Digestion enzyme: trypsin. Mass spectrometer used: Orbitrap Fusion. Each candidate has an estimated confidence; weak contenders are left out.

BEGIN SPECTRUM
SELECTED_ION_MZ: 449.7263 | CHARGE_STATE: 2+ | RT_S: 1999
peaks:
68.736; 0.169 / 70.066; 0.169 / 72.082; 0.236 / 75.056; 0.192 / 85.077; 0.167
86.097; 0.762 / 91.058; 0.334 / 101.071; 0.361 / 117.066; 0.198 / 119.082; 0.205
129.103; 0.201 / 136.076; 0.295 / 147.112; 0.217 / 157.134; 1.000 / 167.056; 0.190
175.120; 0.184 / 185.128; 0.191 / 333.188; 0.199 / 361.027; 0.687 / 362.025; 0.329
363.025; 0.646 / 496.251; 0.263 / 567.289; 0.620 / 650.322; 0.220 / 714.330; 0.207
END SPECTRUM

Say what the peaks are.
175.120  y1
333.188  y3
496.251  y4
567.289  y5
714.330  y6
185.128  b2
650.322  y6-CH4SO
157.134  a2
86.097  immonium L/I
136.076  immonium Y

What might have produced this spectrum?
ALM[Oxidation]AYASR (0.99)

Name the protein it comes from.
N-acetyltransferase domain-containing protein (CHLRE_03g184151v5, A0A2K3DXZ1), residues 44 to 51.